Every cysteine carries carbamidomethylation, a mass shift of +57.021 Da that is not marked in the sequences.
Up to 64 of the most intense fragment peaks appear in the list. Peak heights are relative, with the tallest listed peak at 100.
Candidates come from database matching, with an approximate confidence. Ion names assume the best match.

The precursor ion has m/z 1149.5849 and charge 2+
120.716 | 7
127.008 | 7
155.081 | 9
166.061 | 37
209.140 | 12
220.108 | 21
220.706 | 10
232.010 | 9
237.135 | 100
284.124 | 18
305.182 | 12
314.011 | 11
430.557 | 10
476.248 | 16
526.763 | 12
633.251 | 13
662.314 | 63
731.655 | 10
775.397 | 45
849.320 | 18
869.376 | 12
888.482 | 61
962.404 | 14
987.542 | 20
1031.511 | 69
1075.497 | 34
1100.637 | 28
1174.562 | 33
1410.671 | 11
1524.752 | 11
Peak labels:
y_3	305.182
y_5	476.248
y_7	662.314
y_8	775.397
y_9	888.482
y_10	987.542
y_11	1100.637
y_20^2	1031.511
b_2	237.135
b_8	869.376
b_13	1410.671
a_2	209.140
internal PG	155.081
internal PGE	284.124
internal PGEFSD	633.251
Top candidate: VHPGEFSDSEILVLLGENGTGK
P(correct): 0.90
Modified residues: none | Molecular formula: C101H160N26O35 | Theoretical neutral mass: 2297.1539 Da | Matched intensity: 67% | Bonds covered: 9 of 21 | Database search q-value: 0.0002 | Measured neutral mass: 2297.155 Da | Residues the ladder does not order: V1-H2, P3-D8, S9-I11, G16-E17, N18-G19, T20-K22

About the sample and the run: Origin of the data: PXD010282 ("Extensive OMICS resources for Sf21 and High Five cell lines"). Species in the dataset: Spodoptera frugiperda and Trichoplusia ni. The sample: strain: High Five; material: cells; extract: tryptic peptides, high pH reversed-phase prefractionated; method: MaxQuant Andromeda peak list, HCD FTMS. Protease used: trypsin. Processing: isotope clusters collapsed and converted to charge 1; other peaks left as measured.